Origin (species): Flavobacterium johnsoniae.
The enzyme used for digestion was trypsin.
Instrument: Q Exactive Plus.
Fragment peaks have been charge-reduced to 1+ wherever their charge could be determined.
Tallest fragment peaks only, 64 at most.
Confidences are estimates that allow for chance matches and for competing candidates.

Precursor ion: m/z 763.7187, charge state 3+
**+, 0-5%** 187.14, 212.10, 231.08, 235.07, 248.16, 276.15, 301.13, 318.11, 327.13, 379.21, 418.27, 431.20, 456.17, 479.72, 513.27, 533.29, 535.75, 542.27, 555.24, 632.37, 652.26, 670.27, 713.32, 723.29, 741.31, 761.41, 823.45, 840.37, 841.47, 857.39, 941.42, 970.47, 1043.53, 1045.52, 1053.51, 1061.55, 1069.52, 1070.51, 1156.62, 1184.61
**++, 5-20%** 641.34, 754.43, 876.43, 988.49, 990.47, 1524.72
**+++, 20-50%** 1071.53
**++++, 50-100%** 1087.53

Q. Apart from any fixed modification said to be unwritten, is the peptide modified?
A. Yes, namely oxidation on M8.

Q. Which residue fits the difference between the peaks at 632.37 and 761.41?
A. Here the gap is 129.04, a match for glutamate (E) with its residue mass of 129.04.

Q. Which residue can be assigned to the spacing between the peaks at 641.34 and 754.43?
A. Observed difference: 113.09. Matching residue: leucine or isoleucine (L/I). Residue mass: 113.08.

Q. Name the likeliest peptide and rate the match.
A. IQHYVLSM[Oxidation]TIPNDEVDAVTK
Assignment confidence: very strong

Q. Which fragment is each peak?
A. {"internal PN": 212.10, "internal SM[Oxidation]": 235.07, "y2": 248.16, "internal HY": 301.13, "internal PND": 327.13, "b3": 379.21, "y4": 418.27, "internal PNDE": 456.17, "y5": 533.29, "y10-NH3++": 535.75, "b4": 542.27, "internal PNDEV": 555.24, "y6": 632.37, "b5": 641.34, "internal PNDEVD": 670.27, "b6": 754.43, "y7": 761.41, "b7-H2O": 823.45, "b7": 841.47, "y8": 876.43, "b8-H2O": 970.47, "b8": 988.49, "y9": 990.47, "y10-H2O": 1069.52, "y10-NH3": 1070.51, "b9-H2O": 1071.53, "y10": 1087.53, "b10-H2O": 1184.61}

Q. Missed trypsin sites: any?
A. No, none.